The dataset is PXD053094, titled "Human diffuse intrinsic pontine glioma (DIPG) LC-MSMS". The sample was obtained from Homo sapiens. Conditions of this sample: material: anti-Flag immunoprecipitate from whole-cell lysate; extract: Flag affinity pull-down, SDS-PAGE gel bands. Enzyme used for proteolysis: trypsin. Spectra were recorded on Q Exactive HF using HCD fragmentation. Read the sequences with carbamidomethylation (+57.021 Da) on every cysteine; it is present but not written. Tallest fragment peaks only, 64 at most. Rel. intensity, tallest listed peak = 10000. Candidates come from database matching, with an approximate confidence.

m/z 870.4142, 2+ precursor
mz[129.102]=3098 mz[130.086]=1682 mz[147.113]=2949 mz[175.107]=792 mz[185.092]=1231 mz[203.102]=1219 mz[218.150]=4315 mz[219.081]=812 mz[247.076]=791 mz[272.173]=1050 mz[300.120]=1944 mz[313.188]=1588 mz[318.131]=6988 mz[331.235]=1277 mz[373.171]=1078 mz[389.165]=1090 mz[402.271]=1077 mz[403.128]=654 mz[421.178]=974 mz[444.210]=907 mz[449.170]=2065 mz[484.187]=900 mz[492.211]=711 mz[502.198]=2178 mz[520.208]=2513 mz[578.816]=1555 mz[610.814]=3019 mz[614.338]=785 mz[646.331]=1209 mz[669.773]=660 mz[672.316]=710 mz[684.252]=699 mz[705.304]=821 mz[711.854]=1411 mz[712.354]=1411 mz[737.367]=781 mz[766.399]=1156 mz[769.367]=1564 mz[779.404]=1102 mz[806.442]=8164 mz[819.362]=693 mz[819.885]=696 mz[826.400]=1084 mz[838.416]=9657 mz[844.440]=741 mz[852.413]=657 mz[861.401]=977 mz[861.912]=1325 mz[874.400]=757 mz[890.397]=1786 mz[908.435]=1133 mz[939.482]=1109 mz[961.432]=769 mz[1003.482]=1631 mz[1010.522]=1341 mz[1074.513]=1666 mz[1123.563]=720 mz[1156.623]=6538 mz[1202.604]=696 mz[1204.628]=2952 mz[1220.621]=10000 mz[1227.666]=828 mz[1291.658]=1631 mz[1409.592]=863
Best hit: TTDMAPSKETEM[Oxidation]ALAK
How sure: near certain, 99%
Chemical formula: C71H122N18O28S2 | Calculated mass: 1738.8117 Da | Matched intensity: 73% | Backbone bonds with an ion: 12 of 15 | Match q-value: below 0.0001 | Source protein: Microtubule-associated protein 4 (MAP4, P27816) | Protein positions: 247-262 | Taxon: Homo sapiens | Neutral mass: 1738.814 Da | Stretches of unproven order: S7-K8, T10-M12
Peak annotations: 1220.62 = y11, 838.42 = prec-CH4SO 2+, 318.13 = b3, 1156.62 = y11-CH4SO, 218.15 = y2, 129.10 = y1-H2O, 610.81 = y11 2+, 147.11 = y1, 520.21 = b5, 502.20 = b5-H2O, 449.17 = b4, 300.12 = b3-H2O, 130.09 = y1-NH3, 1291.66 = y12, 313.19 = internal PSK, 769.37 = y14 2+, 578.82 = y11-CH4SO 2+, 711.85 = y13 2+, 712.35 = y13 2+ M+1, 331.24 = y3, 185.09 = b2-H2O, 203.10 = b2, 646.33 = y12 2+, 908.44 = y8, 779.40 = y7, 402.27 = y4, 861.40 = prec-H2O 2+, 421.18 = a4, 1409.59 = b13, 1227.67 = y12-CH4SO, 705.30 = b13 2+, 219.08 = internal M[Oxidation]A, 175.11 = a2, 247.08 = internal DM, 737.37 = y14-CH4SO 2+, 961.43 = b9, 844.44 = y8-CH4SO, 1123.56 = y10, 492.21 = a5, 672.32 = internal PSKETE, 819.89 = y15 2+, 1202.60 = y11-H2O